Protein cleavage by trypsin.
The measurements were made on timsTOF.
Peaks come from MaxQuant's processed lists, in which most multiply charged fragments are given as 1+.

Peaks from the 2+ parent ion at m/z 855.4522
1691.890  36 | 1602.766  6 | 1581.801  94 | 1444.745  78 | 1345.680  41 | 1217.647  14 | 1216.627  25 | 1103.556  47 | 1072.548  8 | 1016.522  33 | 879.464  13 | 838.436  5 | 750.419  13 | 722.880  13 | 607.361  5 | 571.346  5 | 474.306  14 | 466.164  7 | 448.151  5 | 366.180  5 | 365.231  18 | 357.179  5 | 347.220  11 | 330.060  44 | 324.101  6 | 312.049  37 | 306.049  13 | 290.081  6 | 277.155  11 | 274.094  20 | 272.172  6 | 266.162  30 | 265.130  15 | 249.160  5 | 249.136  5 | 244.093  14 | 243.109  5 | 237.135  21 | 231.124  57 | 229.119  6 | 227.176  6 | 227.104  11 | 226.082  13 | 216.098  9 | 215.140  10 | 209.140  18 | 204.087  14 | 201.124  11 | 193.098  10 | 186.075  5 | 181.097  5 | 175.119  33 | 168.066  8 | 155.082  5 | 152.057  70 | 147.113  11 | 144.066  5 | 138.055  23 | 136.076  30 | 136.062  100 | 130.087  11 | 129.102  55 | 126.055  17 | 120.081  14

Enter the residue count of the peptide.
The peptide has 14 residues.

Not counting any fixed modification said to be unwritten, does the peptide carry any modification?
No.

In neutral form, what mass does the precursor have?
1708.890 Da, where the mass equals 2 times (m/z − 1.00728).

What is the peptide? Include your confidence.
KHVELSHEFESLVR
Assignment confidence: very strong
Competing matches: none found

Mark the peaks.
immonium F (120.081), y1 (175.119), b2-NH3 (249.136), b2 (266.162), b3-H2O (347.220), b3 (365.231), int(HVE) (366.180), y4 (474.306), b5 (607.361), y12++ (722.880), y6 (750.419), y7 (879.464), y8 (1016.522), y9 (1103.556), y10 (1216.627), y11 (1345.680), y12 (1444.745), y13 (1581.801)